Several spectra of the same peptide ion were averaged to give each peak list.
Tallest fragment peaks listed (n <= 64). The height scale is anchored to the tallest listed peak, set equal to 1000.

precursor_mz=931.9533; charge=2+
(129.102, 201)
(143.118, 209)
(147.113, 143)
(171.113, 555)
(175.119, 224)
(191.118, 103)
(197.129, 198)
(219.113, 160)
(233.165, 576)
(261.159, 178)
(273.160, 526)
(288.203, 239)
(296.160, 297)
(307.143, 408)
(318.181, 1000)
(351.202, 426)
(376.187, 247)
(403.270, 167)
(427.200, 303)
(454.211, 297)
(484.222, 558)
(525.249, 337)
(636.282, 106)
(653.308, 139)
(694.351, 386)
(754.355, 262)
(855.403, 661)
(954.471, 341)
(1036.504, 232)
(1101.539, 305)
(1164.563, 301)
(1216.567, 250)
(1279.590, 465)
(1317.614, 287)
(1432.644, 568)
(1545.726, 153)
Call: VAFIDTDFVTTQAFC(+57.02)K [99%]
PTMs: carbamidomethylation on C15 | Molecular formula: C85H127N19O26S | Calculated monoisotopic mass: 1861.8920 Da | Matched intensity: 63% | Cleavages seen: 14 of 15 | Taxon: Escherichia coli
Peaks accounted for:
(129.102, 201) = y1-H2O
(143.118, 209) = a2
(147.113, 143) = y1
(171.113, 555) = b2
(175.119, 224) = none
(191.118, 103) = internal-AF-CO
(197.129, 198) = none
(219.113, 160) = internal-AF
(233.165, 576) = internal-FI-CO
(261.159, 178) = internal-FI
(273.160, 526) = none
(288.203, 239) = none
(296.160, 297) = none
(307.143, 408) = y2
(318.181, 1000) = b3
(351.202, 426) = none
(376.187, 247) = internal-FID
(403.270, 167) = none
(427.200, 303) = none
(454.211, 297) = y3
(484.222, 558) = none
(525.249, 337) = y4
(636.282, 106) = y5-NH3
(653.308, 139) = y5
(694.351, 386) = none
(754.355, 262) = y6
(855.403, 661) = y7
(954.471, 341) = y8
(1036.504, 232) = none
(1101.539, 305) = y9
(1164.563, 301) = none
(1216.567, 250) = y10
(1279.590, 465) = none
(1317.614, 287) = y11
(1432.644, 568) = y12
(1545.726, 153) = y13

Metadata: Sample species: Escherichia coli. Acquired with HCD fragmentation.